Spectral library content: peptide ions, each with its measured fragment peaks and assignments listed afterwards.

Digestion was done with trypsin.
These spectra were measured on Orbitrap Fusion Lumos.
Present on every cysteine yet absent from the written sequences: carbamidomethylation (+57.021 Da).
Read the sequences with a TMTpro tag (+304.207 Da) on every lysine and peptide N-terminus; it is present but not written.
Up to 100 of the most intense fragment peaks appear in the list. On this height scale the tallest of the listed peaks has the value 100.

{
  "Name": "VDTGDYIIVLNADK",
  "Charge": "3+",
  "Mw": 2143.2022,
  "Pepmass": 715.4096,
  "msms": [[1280.708,2,"b9"],[1181.638,9,"b8"],[1132.927,2],[1076.665,2,"y7"],[1068.551,53,"b7"],[1068.411,2],[1067.552,2],[1050.543,2,"b7-H2O"],[1040.564,3,"a7"],[993.006,6],[963.582,7,"y6"],[955.469,100,"b6"],[947.559,2],[927.471,3,"a6"],[875.483,3],[864.511,19,"y5"],[847.488,6,"y5-NH3"],[792.406,81,"b5"],[762.396,4],[751.427,40,"y4"],[734.402,8,"y4-NH3"],[677.380,4,"b4"],[639.403,2],[637.384,19,"y3"],[620.355,3,"b3"],[591.823,3],[591.325,2],[566.346,31,"y2"],[534.780,12],[519.310,7,"b2"],[478.238,17],[477.065,2],[464.243,3],[451.320,34,"y1"],[404.283,4,"b1"],[396.707,4],[394.141,2],[388.288,5],[387.703,2],[387.209,3],[376.252,2],[339.197,2],[310.684,2,"y3-NH3 2+"],[305.214,7,"intact tag"],[274.103,2,"internal DTG"],[261.874,1],[252.137,3],[251.102,2],[233.180,4],[230.171,2],[228.134,5,"internal LN"],[226.832,9],[226.816,25],[213.160,6,"internal IV"],[185.165,5,"internal IV-CO"],[136.076,28,"imm. Y"]]
}
P(correct): 99%

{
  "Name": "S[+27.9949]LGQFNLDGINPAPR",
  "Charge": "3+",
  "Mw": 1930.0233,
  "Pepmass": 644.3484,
  "msms": [[1974.849,2],[1290.318,1],[1264.641,5,"b9"],[1224.599,1],[1213.636,3,"y11"],[1207.631,2,"b8"],[1196.600,1,"y11-NH3"],[1155.963,2],[1077.524,2],[1066.560,12,"y10"],[1049.538,5,"y10-NH3"],[979.514,15,"b6"],[962.497,7],[952.519,18,"y9"],[951.527,2],[934.500,3,"y9-H2O"],[865.471,20,"b5"],[853.438,2],[849.420,2],[839.434,61,"y8"],[837.480,4,"a5"],[822.416,4,"y8-NH3"],[821.425,3,"y8-H2O"],[820.447,2],[745.345,2],[724.408,60,"y7"],[718.404,100,"b4"],[717.403,5],[701.377,2,"b4-NH3"],[690.408,16,"a4"],[672.397,4],[671.433,1],[667.386,7,"y6"],[623.005,3],[607.372,16],[590.345,42,"b3"],[565.271,3],[554.303,42,"y5"],[546.805,8],[537.276,9,"y5-NH3"],[533.324,28,"b2"],[505.328,6,"a2"],[487.320,3],[473.203,2],[451.319,4],[440.260,48,"y4"],[433.240,3],[423.236,5,"y4-NH3"],[420.240,13,"b1"],[410.729,4],[400.182,3,"internal NLDG"],[374.236,5],[373.150,1],[372.167,2],[359.705,2],[353.218,2],[343.210,3,"y3"],[343.161,1,"internal NLD"],[330.180,4],[305.214,4,"intact tag"],[304.190,5],[295.676,7],[288.134,6],[272.171,13,"y2"],[262.118,12,"internal FN"],[255.144,15,"y2-NH3"],[231.112,4],[228.134,4,"internal NL"],[226.828,16],[226.812,7],[220.634,3,"y4 2+"],[175.119,4,"y1"],[120.080,43,"imm. F"]]
}
P(correct): 90%

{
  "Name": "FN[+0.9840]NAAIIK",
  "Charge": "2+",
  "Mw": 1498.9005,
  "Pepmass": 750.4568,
  "msms": [[1367.685,6],[1345.801,11],[1344.798,7],[1343.708,23],[1339.670,100],[1338.665,58],[1321.641,8],[1295.664,2],[1270.750,3],[1268.663,4],[1267.732,4],[1267.626,3],[1254.666,3],[1195.720,2],[1195.598,2],[1179.656,2],[1123.627,7],[1082.525,25],[1066.612,4],[1049.594,19,"b7"],[1048.631,17,"y7"],[1021.593,2,"a7"],[1009.588,2],[969.441,14],[936.510,27,"b6"],[935.512,2],[933.603,33,"y6"],[908.510,4,"a6"],[889.491,2],[888.485,2],[870.375,10],[853.352,3],[846.525,6],[828.514,3],[823.426,27,"b5"],[819.562,9,"y5"],[755.349,58],[752.389,11,"b4"],[748.527,12,"y4"],[745.477,18],[741.448,6,"prec-H2O 2+"],[732.425,6],[681.351,11,"b3"],[677.487,18,"y3"],[654.302,3],[630.449,8],[613.935,1],[602.453,2],[567.309,58,"b2"],[564.454,2],[564.403,29,"y2"],[550.388,10],[533.807,3],[531.382,11],[518.328,2],[505.299,2],[491.239,3],[485.236,3],[474.213,2],[470.291,6],[452.282,22,"b1"],[451.320,56,"y1"],[434.215,2],[424.286,9,"a1"],[423.766,3],[418.298,28],[390.303,14],[388.288,5],[376.698,1],[372.153,1,"internal N[+0.9840]NAA"],[370.210,2,"internal NAAI"],[360.168,2],[323.224,1],[320.012,1],[305.214,21,"intact tag"],[304.231,2],[278.452,1],[246.089,2],[233.179,11],[232.176,8],[230.170,8],[229.129,6],[226.831,10],[226.815,16],[219.573,1]]
}
P(correct): 99%